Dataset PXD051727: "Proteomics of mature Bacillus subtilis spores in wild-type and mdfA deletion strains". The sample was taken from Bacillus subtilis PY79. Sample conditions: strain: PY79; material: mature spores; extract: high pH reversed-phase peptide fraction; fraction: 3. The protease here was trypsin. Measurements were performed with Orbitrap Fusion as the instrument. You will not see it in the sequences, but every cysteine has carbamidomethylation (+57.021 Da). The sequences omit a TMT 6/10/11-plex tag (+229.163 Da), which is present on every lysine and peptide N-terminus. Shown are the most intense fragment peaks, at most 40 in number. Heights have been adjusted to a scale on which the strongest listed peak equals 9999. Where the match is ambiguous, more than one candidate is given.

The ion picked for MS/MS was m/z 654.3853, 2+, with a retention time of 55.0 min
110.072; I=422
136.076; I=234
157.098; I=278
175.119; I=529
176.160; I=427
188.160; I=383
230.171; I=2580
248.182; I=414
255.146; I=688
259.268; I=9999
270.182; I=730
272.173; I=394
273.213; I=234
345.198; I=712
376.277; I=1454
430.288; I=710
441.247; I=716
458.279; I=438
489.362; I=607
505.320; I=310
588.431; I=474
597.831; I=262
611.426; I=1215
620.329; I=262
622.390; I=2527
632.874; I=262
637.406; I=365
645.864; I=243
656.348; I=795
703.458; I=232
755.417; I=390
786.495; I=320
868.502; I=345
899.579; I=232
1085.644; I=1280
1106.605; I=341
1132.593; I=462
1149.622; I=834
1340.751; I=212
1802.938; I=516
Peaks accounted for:
376.28,y1 +K
489.36,y2 +I
588.43,y3 +V
703.46,y4 +D
345.20,b1 +D
458.28,b2 +I
786.50,y5-CH4SO
899.58,y6-CH4SO
656.35,b4-CH4SO
755.42,b5-CH4SO
868.50,b6-CH4SO
430.29,a2
622.39,parent-CH4SO++
230.17,intact tag
Top candidate: DIM[+15.9949]DVIK, probability 90%
Mods: oxidation on M3; Formula: C52[13C]8H104N10[15N]2O17S; Calculated mass: 1306.7572 Da; Error: -0.9 ppm; Explained intensity: 35%; Cleavages seen: 6 of 6; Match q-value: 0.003; Protein match: UDP-N-acetylenolpyruvoylglucosamine reductase (murB, P18579); Location: 48-54; Organism: Bacillus subtilis; Observed mass: 1306.756 Da